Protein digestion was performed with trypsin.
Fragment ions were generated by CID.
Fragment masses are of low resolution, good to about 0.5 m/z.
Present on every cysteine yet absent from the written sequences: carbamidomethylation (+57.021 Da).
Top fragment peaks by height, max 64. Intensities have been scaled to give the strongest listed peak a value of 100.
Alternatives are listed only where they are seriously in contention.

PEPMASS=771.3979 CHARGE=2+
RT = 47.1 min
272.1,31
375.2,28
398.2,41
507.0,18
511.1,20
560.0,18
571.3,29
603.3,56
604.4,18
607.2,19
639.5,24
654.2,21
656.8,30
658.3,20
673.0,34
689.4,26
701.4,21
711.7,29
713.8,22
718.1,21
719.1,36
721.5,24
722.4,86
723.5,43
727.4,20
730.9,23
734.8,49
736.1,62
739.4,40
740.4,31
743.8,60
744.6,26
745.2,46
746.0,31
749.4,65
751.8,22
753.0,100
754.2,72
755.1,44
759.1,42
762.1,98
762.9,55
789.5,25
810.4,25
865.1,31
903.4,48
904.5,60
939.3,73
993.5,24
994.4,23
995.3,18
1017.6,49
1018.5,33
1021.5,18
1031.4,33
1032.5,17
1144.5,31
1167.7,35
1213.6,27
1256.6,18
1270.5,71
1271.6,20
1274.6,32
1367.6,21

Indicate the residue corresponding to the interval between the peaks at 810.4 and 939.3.
The spacing comes out at 128.9. That corresponds to glutamate (E), residue mass 129.0.

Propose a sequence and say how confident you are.
1) (pyro)-QRQELTAEVETVR [firm]

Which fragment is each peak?
m/z 375.2: y3
m/z 603.3: y5
m/z 604.4: y5 isotope
m/z 739.4: b6
m/z 762.1: p-H2O^2+
m/z 810.4: b7
m/z 904.5: y8
m/z 939.3: b8
m/z 1017.6: y9
m/z 1018.5: y9 isotope
m/z 1021.5: b9-NH3
m/z 1167.7: b10
m/z 1256.6: y11-H2O
m/z 1274.6: y11
m/z 1367.6: b12

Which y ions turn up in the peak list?
y3, y5, y8, y9 and y11.